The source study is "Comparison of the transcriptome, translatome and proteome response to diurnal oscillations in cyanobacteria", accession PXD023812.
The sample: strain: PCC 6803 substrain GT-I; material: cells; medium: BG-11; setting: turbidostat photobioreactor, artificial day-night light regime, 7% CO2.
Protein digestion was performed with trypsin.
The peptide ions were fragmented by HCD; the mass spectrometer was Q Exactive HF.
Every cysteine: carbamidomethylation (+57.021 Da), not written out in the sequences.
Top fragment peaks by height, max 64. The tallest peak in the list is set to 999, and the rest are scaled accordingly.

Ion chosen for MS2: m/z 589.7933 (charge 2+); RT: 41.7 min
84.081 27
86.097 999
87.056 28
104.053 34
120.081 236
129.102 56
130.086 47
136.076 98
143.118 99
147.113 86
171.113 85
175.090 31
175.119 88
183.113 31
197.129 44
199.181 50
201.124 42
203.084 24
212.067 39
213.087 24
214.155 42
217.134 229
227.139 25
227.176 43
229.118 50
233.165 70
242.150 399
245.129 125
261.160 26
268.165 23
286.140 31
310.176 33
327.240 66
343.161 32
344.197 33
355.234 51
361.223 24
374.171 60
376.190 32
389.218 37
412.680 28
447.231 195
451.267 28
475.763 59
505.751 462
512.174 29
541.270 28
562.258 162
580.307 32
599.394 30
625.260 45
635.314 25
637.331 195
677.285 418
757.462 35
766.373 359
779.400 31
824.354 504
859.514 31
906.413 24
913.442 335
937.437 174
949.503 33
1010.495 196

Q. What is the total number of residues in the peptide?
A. It has 12 residues.

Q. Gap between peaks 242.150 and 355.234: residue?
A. Between the peaks lies a gap of 113.084, matching leucine or isoleucine (L/I), for which the residue mass is 113.084.

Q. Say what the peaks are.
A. y1 (175.12); y5 (447.23); y6 (562.26); y7 (677.29); y8 (824.35); y8 2+ (412.68); y9 (937.44); b3 (242.15); b4 (355.23); a3 (214.16); a4 (327.24); int GI-CO (143.12); int GI (171.11); int IL-CO (199.18); int IL (227.18); int LF-CO (233.17); int LF (261.16); int LFN(+0.98) (376.19); imm(L/I) (86.10); imm(F) (120.08)

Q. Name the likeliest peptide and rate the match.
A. AGILFN(+0.98)N(+0.98)GASGR
ID confidence: high

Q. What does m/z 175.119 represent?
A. The ion y1 gives the peak at m/z 175.119; it corresponds to the last residue (R), charge 1+.

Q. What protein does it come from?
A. Sll1892 protein (sll1892, P74107), residues 78 to 89.